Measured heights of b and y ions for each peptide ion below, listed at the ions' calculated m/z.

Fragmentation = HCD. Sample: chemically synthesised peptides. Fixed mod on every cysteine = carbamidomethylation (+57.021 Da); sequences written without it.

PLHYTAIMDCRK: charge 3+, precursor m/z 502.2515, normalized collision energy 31
147.113/10 [y1]
211.144/15 [b2]
232.126/22 [y3^2]
256.137/3 [b4^2]
289.639/7 [y4^2]
303.214/2 [y2]
306.661/13 [b5^2]
342.179/11 [b6^2]
348.203/21 [b3]
355.160/23 [y5^2]
411.702/11 [y6^2]
447.220/8 [y7^2]
463.245/70 [y3]
464.241/16 [b8^2]
497.744/13 [y8^2]
511.266/8 [b4]
578.271/69 [y4]
579.276/50 [y9^2]
612.314/9 [b5]
647.805/67 [y10^2]
683.351/62 [b6]
704.347/77 [y11^2]
709.312/100 [y5]
796.435/15 [b7]
822.396/18 [y6]
893.433/15 [y7]
994.481/23 [y8]
1157.544/14 [y9]

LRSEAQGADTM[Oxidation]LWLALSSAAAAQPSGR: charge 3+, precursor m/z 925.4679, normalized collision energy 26
175.119/8 [y1]
232.140/5 [y2]
270.192/2 [b2]
416.225/100 [y4]
486.267/3 [b4]
515.252/2 [b10^2]
544.284/43 [y5]
557.304/5 [b5]
588.769/8 [b11^2]
615.321/64 [y6]
645.311/9 [b12^2]
685.363/9 [b6]
686.358/64 [y7]
738.351/26 [b13^2]
743.394/2 [y15^2]
757.395/85 [y8]
794.893/24 [b14^2]
813.421/9 [b8]
828.432/51 [y9]
830.412/37 [b15^2]
873.454/4 [y17^2]
886.954/7 [b16^2]
915.464/56 [y10]
928.448/7 [b9]
930.470/9 [b17^2]
1002.496/69 [y11]
1009.504/5 [b19^2]
1029.496/2 [b10]
1045.023/5 [b20^2]
1045.520/13 [y21^2]
1080.541/3 [b21^2]
1115.580/29 [y12]
1176.531/8 [b11]
1186.617/31 [y13]
1228.616/5 [b24^2]
1289.615/18 [b12]
1299.702/11 [y14]
1475.695/7 [b13]
1485.781/3 [y15]
1588.779/6 [b14]
1659.816/5 [b15]

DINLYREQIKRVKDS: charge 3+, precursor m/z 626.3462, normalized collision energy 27
106.050/6 [y1]
221.077/4 [y2]
229.118/17 [b2]
343.161/16 [b3]
366.722/1 [y6^2]
423.264/2 [y7^2]
456.245/3 [b4]
487.293/4 [y8^2]
516.759/3 [b8^2]
604.341/3 [y5]
629.865/6 [y10^2]
711.397/31 [y11^2]
732.436/6 [y6]
764.933/2 [b12^2]
767.939/26 [y12^2]
824.960/100 [y13^2]
828.981/6 [b13^2]
845.520/2 [y7]
886.494/5 [b14^2]
904.452/3 [b7]
1032.511/2 [b8]

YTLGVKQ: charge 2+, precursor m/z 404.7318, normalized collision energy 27
147.076/14 [y1]
216.134/1 [y4^2]
265.118/40 [b2]
272.676/5 [y5^2]
275.171/48 [y2]
323.200/1 [y6^2]
431.261/53 [y4]
435.224/3 [b4]
544.345/100 [y5]
645.393/50 [y6]

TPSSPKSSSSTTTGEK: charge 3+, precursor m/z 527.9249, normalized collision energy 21
147.113/1 [y1]
199.108/29 [b2]
286.140/1 [b3]
299.663/4 [b6^2]
333.177/1 [y3]
343.179/1 [b7^2]
362.180/4 [y7^2]
373.172/5 [b4]
386.695/3 [b8^2]
405.696/2 [y8^2]
430.211/4 [b9^2]
434.225/4 [y4]
473.727/5 [b10^2]
492.728/4 [y10^2]
524.251/5 [b11^2]
535.272/13 [y5]
574.775/2 [b12^2]
598.320/4 [b6]
605.302/20 [y12^2]
636.320/13 [y6]
648.818/12 [y13^2]
692.334/100 [y14^2]
718.331/1 [b15^2]
723.352/10 [y7]
740.860/18 [y15^2]
772.384/1 [b8]
810.384/5 [y8]
859.416/2 [b9]
897.416/2 [y9]
946.448/1 [b10]

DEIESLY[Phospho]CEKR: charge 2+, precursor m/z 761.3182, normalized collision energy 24
175.119/18 [y1]
245.077/61 [b2]
303.214/19 [y2]
358.161/42 [b3]
432.257/2 [y3]
487.203/20 [b4]
518.220/28 [y7^2]
574.235/20 [b5]
582.741/56 [y8^2]
592.287/14 [y4]
639.283/100 [y9^2]
687.320/6 [b6]
703.805/29 [y10^2]
835.317/59 [y5]
930.349/2 [b7]
948.401/30 [y6]
1035.433/96 [y7]
1164.475/52 [y8]
1219.422/7 [b9]
1277.560/9 [y9]
1347.517/3 [b10]

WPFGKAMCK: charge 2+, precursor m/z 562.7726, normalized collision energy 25
147.113/22 [y1]
284.139/13 [b2]
307.143/4 [y2]
421.207/22 [y7^2]
431.208/9 [b3]
469.733/100 [y8^2]
509.221/13 [y4]
694.337/22 [y6]
841.406/43 [y7]
938.459/35 [y8]

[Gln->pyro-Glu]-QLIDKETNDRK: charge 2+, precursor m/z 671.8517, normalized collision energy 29
147.113/4 [y1]
225.123/2 [b2]
303.214/42 [y2]
338.207/10 [b3]
381.691/5 [y6^2]
418.241/7 [y3]
445.738/100 [y7^2]
453.234/5 [b4]
503.252/49 [y8^2]
532.284/14 [y4]
559.794/24 [y9^2]
581.329/3 [b5]
598.799/26 [b10^2]
633.331/59 [y5]
710.372/21 [b6]
762.374/75 [y6]
811.420/3 [b7]
890.469/17 [y7]
925.463/2 [b8]
1005.496/26 [y8]
1040.490/16 [b9]
1118.580/1 [y9]
1196.591/3 [b10]